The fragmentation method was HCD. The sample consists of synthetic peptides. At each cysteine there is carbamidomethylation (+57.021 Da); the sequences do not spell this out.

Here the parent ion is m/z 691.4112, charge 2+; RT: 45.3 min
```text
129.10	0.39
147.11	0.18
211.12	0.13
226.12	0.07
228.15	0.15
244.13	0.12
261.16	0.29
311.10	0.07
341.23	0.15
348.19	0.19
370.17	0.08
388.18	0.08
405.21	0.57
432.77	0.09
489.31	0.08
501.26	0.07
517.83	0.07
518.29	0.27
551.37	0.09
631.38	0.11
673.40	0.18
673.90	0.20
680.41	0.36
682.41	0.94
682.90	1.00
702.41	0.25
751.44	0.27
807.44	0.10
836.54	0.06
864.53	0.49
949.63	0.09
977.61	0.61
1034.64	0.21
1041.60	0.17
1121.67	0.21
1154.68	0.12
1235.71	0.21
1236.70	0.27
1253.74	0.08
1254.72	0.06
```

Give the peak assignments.
147.11	y1
261.16	y2
348.19	y3
405.21	y4
518.29	y5
631.38	y6
702.41	y7
1041.60	y10
1154.68	y11
228.15	b2
341.23	b3
551.37	b5
680.41	b6
751.44	b7
864.53	b8
432.77	b8++
977.61	b9
489.31	b9++
1034.64	b10
517.83	b10++
1121.67	b11
1235.71	b12
129.10	y1-H2O
244.13	y2-NH3
388.18	y4-NH3
501.26	y5-NH3
211.12	b2-NH3
836.54	a8
682.41	parent-H2O++
682.90	parent-NH3++

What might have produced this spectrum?
1. ARLPLEALLGSNK [99%]

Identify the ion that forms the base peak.
That's parent-NH3++ at m/z 682.90, in other words the whole peptide after loss of ammonia.

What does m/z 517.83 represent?
m/z 517.83 is b10++: the first 10 residues (ARLPLEALLG), charge 2+.